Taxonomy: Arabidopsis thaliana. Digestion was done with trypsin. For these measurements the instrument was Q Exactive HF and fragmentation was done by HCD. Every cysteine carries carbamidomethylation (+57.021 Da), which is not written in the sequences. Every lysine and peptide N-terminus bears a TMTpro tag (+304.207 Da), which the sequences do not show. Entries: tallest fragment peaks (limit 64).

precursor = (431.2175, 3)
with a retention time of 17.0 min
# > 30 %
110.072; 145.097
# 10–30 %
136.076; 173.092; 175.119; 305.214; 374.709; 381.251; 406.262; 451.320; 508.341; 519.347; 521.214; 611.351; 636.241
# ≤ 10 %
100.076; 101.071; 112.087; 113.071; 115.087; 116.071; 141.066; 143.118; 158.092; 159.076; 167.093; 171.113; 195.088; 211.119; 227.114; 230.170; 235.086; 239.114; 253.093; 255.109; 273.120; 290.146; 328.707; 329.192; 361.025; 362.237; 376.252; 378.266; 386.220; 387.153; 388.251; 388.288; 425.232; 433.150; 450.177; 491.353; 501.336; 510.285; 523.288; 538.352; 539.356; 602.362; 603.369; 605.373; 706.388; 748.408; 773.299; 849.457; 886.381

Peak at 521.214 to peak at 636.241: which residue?
Gap of 115.027 observed, consistent with residue mass 115.027 for aspartate (D).

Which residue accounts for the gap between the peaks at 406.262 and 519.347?
That is a gap of 113.085, so it matches leucine or isoleucine (L/I) (residue mass 113.084).

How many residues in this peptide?
It contains 8 residues.

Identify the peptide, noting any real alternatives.
TLHDACDR 99%

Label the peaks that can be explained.
110.072 (immonium H); 112.087 (immonium R-NH3); 158.092 (y1-NH3); 175.119 (y1); 253.093 (int. HD); 273.120 (y2-NH3); 290.146 (y2); 305.214 (cleaved tag); 328.707 (b3^2); 378.266 (a1); 386.220 (b4^2); 387.153 (y6^2); 406.262 (b1); 433.150 (y3-NH3); 450.177 (y3); 491.353 (a2); 501.336 (b2-H2O); 519.347 (b2); 521.214 (y4); 636.241 (y5); 773.299 (y6); 886.381 (y7)

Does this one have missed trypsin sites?
No missed sites.

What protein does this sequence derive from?
Conserved oligomeric Golgi complex subunit 3 (COG3, F4HQ84), residues 157 to 164 (shared; other genes: 2).

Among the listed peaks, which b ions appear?
b1, b2, b3 and b4.

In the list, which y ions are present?
y1, y2, y3, y4, y5, y6 and y7.